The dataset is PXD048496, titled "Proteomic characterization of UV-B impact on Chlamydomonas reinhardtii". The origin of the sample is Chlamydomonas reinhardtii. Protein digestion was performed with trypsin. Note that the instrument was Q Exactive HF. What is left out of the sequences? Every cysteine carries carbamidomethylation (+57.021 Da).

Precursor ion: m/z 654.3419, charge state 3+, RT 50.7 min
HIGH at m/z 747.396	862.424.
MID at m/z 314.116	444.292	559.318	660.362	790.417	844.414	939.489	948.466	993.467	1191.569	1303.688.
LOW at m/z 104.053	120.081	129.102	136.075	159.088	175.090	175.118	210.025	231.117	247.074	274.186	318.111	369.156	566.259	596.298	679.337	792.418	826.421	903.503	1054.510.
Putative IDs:
- LTELANKHDFLIFEDR, 90%
Modified residues: none
Chemical formula: C89H137N23O27
Theoretical neutral mass: 1960.0054 Da
Precursor mass error: -0.8 ppm
Share of listed intensity explained: 14%
Backbone bonds with an ion: 7 of 15
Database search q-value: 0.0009
Source protein: Uridine 5'-monophosphate synthase (CHLRE_01g048950v5, A0A2K3E7W9)
Protein's organism: Chlamydomonas reinhardtii
Observed mass: 1960.004 Da
Residues whose order the peaks leave open: L1-K7, F13-D15
Annotated peaks: 120.081 (immonium F) | 175.118 (y1) | 566.259 (y4) | 596.298 (y9++) | 679.337 (y5) | 792.418 (y6) | 939.489 (y7) | 1054.510 (y8) | 1191.569 (y9)